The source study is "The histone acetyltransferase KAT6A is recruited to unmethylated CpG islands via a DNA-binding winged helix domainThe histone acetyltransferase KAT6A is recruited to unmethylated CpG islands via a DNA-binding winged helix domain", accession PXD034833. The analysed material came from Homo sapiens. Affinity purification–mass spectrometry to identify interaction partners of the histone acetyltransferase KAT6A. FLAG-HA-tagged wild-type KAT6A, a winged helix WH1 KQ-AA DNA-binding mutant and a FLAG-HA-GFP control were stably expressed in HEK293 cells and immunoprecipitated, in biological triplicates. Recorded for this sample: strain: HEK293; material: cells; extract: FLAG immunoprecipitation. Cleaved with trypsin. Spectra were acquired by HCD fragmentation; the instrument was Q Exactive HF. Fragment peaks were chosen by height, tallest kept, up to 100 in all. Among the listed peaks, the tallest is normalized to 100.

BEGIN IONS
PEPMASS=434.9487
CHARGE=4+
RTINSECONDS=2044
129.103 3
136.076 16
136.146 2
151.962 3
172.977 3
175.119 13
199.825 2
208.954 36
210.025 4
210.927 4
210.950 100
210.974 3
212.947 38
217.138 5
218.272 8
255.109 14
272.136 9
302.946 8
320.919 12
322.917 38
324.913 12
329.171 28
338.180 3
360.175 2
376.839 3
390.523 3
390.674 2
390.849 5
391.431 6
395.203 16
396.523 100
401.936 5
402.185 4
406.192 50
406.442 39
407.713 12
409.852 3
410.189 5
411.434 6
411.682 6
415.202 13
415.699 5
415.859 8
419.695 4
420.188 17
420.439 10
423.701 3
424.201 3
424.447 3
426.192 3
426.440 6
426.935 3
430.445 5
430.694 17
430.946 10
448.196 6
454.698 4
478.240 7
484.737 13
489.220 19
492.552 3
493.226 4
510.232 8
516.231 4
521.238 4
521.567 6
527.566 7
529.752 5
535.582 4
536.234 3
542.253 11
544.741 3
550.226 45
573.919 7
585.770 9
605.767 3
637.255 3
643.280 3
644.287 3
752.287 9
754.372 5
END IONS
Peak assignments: 175.12 = y(1)+ | 338.18 = y(2)+ | 395.20 = y(3)+ | 510.23 = y(4)+ | 415.20 = y(6)++ | 329.17 = y(7)+++ | 396.52 = y(9)+++ | 489.22 = y(11)+++ | 272.14 = b(2)+ | 550.23 = b(4)+ | 637.26 = b(5)+ | 752.29 = b(6)+ | 454.70 = b(7)++ | 536.23 = b(8)++ | 409.85 = b(9)+++ | 448.20 = b(10)+++ | 521.57 = b(12)+++ | 406.19 = y(6)-H2O++ | 484.74 = y(7)-NH3++ | 542.25 = y(8)-NH3++ | 585.77 = y(9)-NH3++ | 643.28 = y(10)-NH3++ | 255.11 = b(2)-NH3+ | 605.77 = b(9)-NH3++ | 430.45 = prec-H2O++++ | 430.69 = prec-NH3++++ | 136.08 = imm(Y) | 410.19 = b(9)+++ M+1 | 430.95 = prec-NH3++++ M+1
Candidates, best first:
1. DRYDSDRYRDGYR, secure, 99%
Modifications: none; Monoisotopic mass: 1735.7663 Da; Precursor mass error: -0.3 ppm; Matched intensity: 47%; Bond coverage: 10 of 12; Taxon: Homo sapiens; Residues whose order the peaks leave open: D1-R2, Y3-D4